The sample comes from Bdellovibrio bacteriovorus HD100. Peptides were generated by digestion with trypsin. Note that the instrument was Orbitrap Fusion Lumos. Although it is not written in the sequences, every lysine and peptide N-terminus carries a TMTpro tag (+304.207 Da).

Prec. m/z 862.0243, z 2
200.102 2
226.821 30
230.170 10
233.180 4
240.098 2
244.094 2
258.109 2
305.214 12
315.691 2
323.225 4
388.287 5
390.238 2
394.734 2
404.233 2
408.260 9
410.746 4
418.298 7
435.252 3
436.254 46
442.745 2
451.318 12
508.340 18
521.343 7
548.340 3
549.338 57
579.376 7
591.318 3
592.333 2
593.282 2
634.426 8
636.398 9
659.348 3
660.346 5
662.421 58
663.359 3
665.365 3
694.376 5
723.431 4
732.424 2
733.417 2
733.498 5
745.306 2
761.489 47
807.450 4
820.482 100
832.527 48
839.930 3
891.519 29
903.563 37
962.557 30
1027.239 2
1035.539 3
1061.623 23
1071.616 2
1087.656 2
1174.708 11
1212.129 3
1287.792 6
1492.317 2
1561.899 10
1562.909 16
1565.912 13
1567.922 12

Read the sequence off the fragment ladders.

Neutral mass 1722.034 Da (precursor m/z 862.0243, 2+).

The y-ion series, read from the C-terminus, with a start of 19.018 (water plus a proton):
y1 451.318: +432.300 = K(+304.21)
y2 508.340: +57.022 = G
y3 579.376: +71.036 = A
y4 636.398: +57.022 = G
y5 723.431: +87.033 = S
y6 820.482: +97.051 = P
y7 891.519: +71.037 = A
y8 962.557: +71.038 = A
y9 1061.623: +99.066 = V
y10 1174.708: +113.085 = L/I
y11 1287.792: +113.084 = L/I
Going from the last y ion to the whole peptide (MH+): 435.25 = M with the terminal +304.21

b ions, from the N-terminus, starting at a proton (1.007):
b1 436.254: +435.247 = M with the terminal +304.21
b2 549.338: +113.084 = L/I
b3 662.421: +113.083 = L/I
b4 761.489: +99.068 = V
b5 832.527: +71.038 = A
b6 903.563: +71.036 = A
b8 1087.656: +184.093 = a gap that fits P + S (order open)

Peptide matched to the spectrum: MIIVAAPSGAGK, computed mass 1722.036 Da. Note that the steps do not separate L from I.

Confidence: 99%
Interpreted peaks: y6 820.482, b3 662.421, b2 549.338, b5 832.527, b4 761.489, b1 436.254, b6 903.563, y8 962.557, y7 891.519, y9 1061.623, y2 508.340, y1 451.318, cleaved tag 305.214, y10 1174.708, y4 636.398, a1 408.260, a3 634.426, y3 579.376, a2 521.343, y11 1287.792, a4 733.498, y5 723.431, y6^2 410.746, b8 1087.656